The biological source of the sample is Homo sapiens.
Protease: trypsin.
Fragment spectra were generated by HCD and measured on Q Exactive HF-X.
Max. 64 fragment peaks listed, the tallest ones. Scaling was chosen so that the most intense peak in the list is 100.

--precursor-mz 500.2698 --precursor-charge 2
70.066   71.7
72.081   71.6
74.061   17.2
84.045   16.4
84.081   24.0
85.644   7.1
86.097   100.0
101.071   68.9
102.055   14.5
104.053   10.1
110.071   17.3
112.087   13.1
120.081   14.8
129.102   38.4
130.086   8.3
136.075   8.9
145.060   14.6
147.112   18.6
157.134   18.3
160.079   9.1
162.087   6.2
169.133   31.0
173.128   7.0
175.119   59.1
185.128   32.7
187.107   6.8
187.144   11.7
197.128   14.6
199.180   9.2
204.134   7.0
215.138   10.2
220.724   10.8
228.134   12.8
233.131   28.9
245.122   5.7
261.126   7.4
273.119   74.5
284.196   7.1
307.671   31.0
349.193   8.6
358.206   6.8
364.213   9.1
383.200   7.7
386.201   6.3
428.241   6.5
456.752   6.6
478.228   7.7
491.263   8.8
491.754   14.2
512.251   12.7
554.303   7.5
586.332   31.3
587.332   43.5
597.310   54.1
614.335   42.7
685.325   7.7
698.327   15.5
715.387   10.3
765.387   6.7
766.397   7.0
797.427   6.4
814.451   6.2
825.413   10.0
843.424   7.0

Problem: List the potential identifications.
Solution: SGQIPGRER
Confidence: 98%

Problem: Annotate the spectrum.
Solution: 86.097 immonium L/I, 273.119 b3, 70.066 immonium P, 101.071 immonium Q, 175.119 y1, 597.310 y5-NH3, 614.335 y5, 307.671 y5++, 84.045 immonium E-H2O, 145.060 b2, 102.055 immonium E, 491.754 precursor-NH3++, 112.087 immonium R-NH3, 825.413 b8, 364.213 y6++, 491.263 precursor-H2O++, 358.206 a4, 456.752 y8++, 428.241 y7++, 797.427 a8, 386.201 b4, 245.122 a3